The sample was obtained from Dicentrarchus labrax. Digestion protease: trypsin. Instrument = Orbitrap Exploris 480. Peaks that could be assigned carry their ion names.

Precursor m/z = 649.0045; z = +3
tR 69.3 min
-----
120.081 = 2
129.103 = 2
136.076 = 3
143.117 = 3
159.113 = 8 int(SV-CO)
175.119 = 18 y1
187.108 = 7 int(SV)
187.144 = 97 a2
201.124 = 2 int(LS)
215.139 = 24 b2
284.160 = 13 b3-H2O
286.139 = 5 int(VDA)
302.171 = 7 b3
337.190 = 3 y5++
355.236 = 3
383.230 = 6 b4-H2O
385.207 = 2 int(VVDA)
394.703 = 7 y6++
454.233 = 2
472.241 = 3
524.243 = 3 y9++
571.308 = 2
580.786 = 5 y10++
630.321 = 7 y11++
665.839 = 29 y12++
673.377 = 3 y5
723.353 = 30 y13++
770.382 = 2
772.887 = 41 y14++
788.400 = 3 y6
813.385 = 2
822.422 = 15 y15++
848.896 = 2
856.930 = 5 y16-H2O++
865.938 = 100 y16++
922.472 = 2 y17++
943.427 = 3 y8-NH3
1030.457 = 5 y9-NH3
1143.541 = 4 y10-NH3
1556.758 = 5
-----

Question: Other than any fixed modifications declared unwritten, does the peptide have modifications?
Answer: No, none to report.

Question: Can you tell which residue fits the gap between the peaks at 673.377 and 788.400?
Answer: Taking the difference yields 115.023, in agreement with aspartate (D), residue mass 115.027.

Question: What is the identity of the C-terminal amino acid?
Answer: Arginine (R).

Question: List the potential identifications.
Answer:
- TLSVVDAVISGDDRNLDR (secure, 99%)

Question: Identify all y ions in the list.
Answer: y1, y5, y6, y9, y10, y11, y12, y13, y14, y15, y16 and y17.

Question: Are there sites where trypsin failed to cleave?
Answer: The enzyme failed to cut after R14, giving a count of 1.

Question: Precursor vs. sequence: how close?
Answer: Expected m/z 649.0044; deviation +0.2 ppm.